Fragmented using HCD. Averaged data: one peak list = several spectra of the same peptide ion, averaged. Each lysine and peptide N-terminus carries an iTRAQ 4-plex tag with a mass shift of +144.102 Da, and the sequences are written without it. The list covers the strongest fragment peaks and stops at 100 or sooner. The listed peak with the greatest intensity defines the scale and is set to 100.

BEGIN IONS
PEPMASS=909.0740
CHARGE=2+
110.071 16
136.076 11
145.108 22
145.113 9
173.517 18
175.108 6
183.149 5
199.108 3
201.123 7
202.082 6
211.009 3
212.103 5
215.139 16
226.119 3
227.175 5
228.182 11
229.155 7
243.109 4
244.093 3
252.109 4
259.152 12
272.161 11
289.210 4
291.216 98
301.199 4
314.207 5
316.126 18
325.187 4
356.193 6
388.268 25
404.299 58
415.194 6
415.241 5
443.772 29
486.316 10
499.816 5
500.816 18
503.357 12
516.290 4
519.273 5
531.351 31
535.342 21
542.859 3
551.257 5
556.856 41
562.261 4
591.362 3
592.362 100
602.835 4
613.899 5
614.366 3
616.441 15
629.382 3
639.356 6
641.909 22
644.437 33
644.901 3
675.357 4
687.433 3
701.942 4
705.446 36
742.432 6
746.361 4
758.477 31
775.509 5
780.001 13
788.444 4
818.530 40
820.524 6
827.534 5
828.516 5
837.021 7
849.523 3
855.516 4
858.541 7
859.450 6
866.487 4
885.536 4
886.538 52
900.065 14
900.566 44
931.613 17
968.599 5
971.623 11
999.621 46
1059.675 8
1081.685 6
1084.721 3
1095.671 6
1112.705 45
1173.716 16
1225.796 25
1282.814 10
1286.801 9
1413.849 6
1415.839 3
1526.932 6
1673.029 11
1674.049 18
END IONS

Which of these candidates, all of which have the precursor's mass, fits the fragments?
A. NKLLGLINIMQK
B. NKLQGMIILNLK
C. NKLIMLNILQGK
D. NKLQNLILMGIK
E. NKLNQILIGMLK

E; NKLNQILIGMLK. Tally of matched b and y ions: 8 for A, 10 for B, 8 for C, 19 for D and 24 for E.

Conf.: secure, 99%
Ion assignments:
mz,ion
291.216,y_1
404.299,y_2
535.342,y_3
592.362,y_4
705.446,y_5
818.530,y_6
931.613,y_7
1059.675,y_8
1173.716,y_9
1286.801,y_10
780.001,y_11^2
259.152,b_1
531.351,b_2
644.437,b_3
758.477,b_4
886.538,b_5
999.621,b_6
1112.705,b_7
556.856,b_7^2
1225.796,b_8
1282.814,b_9
641.909,b_9^2
1413.849,b_10
1526.932,b_11
1095.671,b_7-NH3
503.357,a_2
616.441,a_3
858.541,a_5
971.623,a_6
1084.721,a_7
900.065,prec-H2O^2
900.566,prec-NH3^2
227.175,IL internal
243.109,NQ internal
356.193,LNQ internal
415.241,LIGM internal
145.108,whole tag